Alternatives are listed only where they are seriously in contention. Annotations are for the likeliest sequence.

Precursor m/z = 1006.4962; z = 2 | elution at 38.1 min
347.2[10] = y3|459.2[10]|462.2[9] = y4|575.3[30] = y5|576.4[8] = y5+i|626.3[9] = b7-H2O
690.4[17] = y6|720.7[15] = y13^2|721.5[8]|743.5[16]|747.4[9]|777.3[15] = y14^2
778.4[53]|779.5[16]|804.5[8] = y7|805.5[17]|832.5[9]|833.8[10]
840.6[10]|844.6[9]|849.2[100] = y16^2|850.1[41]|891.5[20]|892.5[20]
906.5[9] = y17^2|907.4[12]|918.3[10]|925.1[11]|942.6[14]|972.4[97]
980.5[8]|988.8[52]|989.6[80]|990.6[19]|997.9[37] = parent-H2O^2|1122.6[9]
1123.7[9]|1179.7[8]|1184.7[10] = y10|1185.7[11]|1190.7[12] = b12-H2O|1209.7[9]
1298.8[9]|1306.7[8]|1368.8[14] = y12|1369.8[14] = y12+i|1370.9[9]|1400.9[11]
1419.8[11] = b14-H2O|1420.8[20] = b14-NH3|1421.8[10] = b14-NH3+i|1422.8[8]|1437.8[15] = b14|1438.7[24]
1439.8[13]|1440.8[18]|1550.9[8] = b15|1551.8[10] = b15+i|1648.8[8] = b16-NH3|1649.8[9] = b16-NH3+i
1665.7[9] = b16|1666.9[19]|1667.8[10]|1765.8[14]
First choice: EADGSIAALH(cam)SVNDLDVTK
How sure: probable, 90%
Next best: none found
Mods: carbamidomethylation on H10
Molecular formula: C84H138N24O33
Theoretical neutral mass: 2010.9858 Da
Error: -4.0 ppm
Matched intensity: 36%
Bonds covered: 11 of 18
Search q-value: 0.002
Source protein: Flagellin (hag, P02968)
Residues: 183-201
Species: Bacillus subtilis
Neutral mass: 2010.978 Da

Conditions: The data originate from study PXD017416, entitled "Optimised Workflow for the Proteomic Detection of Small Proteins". The analysed material came from Bacillus subtilis subsp. subtilis str. 168. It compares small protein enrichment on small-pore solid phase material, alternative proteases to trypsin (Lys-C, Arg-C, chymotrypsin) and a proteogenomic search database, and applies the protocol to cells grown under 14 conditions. Sample details: strain: 168 trp+; material: cells (intracellular proteins); extract: Lys-C digest; method: LTQ Orbitrap Elite, CID. Digestion: trypsin. Fragmentation method: CID. The fragment scans are low resolution (about ±0.5 m/z).